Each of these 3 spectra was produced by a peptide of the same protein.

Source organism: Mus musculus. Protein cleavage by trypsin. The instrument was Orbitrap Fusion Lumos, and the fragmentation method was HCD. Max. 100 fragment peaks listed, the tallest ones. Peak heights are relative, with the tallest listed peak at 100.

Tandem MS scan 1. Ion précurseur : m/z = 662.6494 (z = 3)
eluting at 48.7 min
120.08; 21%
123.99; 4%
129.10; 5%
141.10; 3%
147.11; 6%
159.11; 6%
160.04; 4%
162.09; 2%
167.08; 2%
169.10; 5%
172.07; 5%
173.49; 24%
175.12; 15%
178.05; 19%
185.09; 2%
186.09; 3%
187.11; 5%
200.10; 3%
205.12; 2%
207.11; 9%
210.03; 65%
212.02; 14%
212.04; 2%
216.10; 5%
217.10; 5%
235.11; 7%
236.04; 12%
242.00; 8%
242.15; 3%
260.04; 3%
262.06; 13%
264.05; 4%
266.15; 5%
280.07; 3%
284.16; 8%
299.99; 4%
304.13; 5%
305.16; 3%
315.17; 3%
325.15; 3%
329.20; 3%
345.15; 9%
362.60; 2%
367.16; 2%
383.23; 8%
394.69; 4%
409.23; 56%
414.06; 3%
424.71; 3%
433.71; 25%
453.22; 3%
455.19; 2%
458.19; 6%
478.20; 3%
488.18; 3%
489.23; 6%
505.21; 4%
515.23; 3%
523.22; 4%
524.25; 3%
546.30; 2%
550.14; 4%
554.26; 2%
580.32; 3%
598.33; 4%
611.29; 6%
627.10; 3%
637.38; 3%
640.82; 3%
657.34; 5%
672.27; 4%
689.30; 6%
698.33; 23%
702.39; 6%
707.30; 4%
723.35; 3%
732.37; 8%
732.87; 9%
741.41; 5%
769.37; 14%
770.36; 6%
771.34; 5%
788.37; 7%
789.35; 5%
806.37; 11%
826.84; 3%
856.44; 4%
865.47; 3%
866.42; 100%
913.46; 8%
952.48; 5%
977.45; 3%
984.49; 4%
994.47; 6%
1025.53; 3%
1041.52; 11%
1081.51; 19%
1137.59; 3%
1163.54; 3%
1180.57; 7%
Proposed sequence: FSSSNPSVVSQPASSDPHR
Certainty: confident
Fragment assignments: imm(F) at 120.08, internal PA-CO at 141.10, internal SV-CO at 159.11, internal PS-H2O at 167.08, internal PA at 169.10, y1 at 175.12, internal PS at 185.09, internal SV at 187.11, y3++ at 205.12, a2 at 207.11, internal SQ at 216.10, b2-H2O at 217.10, b2 at 235.11, internal PSV-H2O at 266.15, internal PSV at 284.16, b3-H2O at 304.13, internal VSQ at 315.17, internal PSVV at 383.23, y3 at 409.23, y8-H2O++ at 424.71, y8++ at 433.71, internal PASSD at 458.19, y9-NH3++ at 489.23, b5-H2O at 505.21, b5 at 523.22, y4 at 524.25, internal PSVVSQ at 598.33, y5 at 611.29, b7-H2O at 689.30, y6 at 698.33, b7 at 707.30, y14++ at 732.37, y14++ iso1 at 732.87, y7 at 769.37, b8-H2O at 788.37, b8-NH3 at 789.35, b8 at 806.37, y8 at 866.42, y9-NH3 at 977.45, y9 at 994.47, y10 at 1081.51, y11-NH3 at 1163.54, y11 at 1180.57

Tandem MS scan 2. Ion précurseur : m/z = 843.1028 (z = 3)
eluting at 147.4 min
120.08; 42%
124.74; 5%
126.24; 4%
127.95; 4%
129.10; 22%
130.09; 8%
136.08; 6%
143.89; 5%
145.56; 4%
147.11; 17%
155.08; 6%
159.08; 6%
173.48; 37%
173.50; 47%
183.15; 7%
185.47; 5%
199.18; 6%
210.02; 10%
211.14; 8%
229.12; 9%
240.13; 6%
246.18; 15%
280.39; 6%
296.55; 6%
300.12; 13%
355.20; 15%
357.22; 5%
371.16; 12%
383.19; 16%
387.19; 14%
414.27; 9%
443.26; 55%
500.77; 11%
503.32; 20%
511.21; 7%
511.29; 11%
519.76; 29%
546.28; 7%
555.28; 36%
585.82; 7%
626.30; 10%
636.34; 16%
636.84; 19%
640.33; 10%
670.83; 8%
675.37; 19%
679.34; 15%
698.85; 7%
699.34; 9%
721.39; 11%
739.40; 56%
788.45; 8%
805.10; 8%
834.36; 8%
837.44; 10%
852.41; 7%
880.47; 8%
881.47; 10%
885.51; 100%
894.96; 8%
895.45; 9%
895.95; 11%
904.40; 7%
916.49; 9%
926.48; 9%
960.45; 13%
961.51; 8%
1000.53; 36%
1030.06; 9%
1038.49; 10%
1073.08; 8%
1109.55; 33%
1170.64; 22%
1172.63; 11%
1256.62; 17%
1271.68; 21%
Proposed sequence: N(deam)GPLKDIPSDAFTGLDPLGDKEVK
Certainty: fairly confident
Fragment assignments: imm(F) at 120.08, y1-H2O at 129.10, y1-NH3 at 130.09, y1 at 147.11, internal GP at 155.08, internal TG at 159.08, internal PL-CO at 183.15, internal PL at 211.14, internal DI at 229.12, y2 at 246.18, internal PSD at 300.12, a4 at 355.20, y3-H2O at 357.22, internal PSDA at 371.16, b4 at 383.19, internal TGLD at 387.19, y8++ at 443.26, y9++ at 500.77, y4 at 503.32, b5 at 511.29, b10++ at 519.76, b11++ at 555.28, y11++ at 585.82, y12++ at 636.34, y12++ iso1 at 636.84, b13-NH3++ at 670.83, y6 at 675.37, b13++ at 679.34, b14-H2O++ at 698.85, b14-NH3++ at 699.34, b7-H2O at 721.39, b7 at 739.40, y7 at 788.45, y8 at 885.51, y17++ at 894.96, y17++ iso1 at 895.45, y17++ iso2 at 895.95, y9 at 1000.53, b11 at 1109.55, y11 at 1170.64, b12 at 1256.62, y12 at 1271.68

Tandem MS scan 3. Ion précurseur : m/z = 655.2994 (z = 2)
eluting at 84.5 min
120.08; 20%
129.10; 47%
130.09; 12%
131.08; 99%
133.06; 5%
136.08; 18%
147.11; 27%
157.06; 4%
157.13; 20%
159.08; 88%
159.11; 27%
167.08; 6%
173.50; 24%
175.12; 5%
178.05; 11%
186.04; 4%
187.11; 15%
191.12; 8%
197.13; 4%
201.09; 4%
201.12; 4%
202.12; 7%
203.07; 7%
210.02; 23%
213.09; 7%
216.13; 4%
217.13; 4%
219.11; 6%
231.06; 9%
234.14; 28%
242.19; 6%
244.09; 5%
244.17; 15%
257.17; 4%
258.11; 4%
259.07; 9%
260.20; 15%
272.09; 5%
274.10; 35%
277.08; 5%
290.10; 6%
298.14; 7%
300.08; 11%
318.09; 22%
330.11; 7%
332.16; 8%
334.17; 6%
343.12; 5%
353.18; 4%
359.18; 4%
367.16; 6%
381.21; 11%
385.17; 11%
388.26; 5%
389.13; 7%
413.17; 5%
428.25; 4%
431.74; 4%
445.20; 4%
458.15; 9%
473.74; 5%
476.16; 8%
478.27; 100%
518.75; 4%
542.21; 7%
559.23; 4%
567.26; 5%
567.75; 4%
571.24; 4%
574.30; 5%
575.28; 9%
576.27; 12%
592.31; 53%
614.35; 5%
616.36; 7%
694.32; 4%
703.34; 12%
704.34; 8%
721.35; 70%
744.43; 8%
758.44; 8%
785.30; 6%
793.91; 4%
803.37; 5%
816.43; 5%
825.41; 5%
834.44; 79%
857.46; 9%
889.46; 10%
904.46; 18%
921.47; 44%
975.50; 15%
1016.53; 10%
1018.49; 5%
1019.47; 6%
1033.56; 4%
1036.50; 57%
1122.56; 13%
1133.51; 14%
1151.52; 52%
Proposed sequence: SADN(deam)SLENPFSK
Certainty: confident
Fragment assignments: imm(F) at 120.08, y1-H2O at 129.10, y1-NH3 at 130.09, a2 at 131.08, y1 at 147.11, b2 at 159.08, internal SL at 201.12, internal N(deam)S at 203.07, y2-H2O at 216.13, internal DN(deam) at 231.06, y2 at 234.14, internal EN at 244.09, b3 at 274.10, internal DN(deam)S-H2O at 300.08, internal DN(deam)S at 318.09, internal PFS at 332.16, y3 at 381.21, b4 at 389.13, b5-H2O at 458.15, b5 at 476.16, y4 at 478.27, y9++ at 518.75, y10-H2O++ at 567.26, y10-NH3++ at 567.75, b6-H2O at 571.24, y5-H2O at 574.30, y5-NH3 at 575.28, y10++ at 576.27, y5 at 592.31, y6-H2O at 703.34, y6-NH3 at 704.34, y6 at 721.35, y7-H2O at 816.43, y7 at 834.44, y8 at 921.47, y9-H2O at 1018.49, y9-NH3 at 1019.47, y9 at 1036.50, y10-H2O at 1133.51, y10 at 1151.52

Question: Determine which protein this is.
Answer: Disabled homolog 2 (Dab2, P98078).

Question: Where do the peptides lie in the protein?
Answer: NGPLKDIPSDAFTGLDPLGDKEVK (624-647), SADNSLENPFSK (727-738), FSSSNPSVVSQPASSDPHR (740-758).

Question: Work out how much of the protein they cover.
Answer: 55 of 766 residues, which is 7%.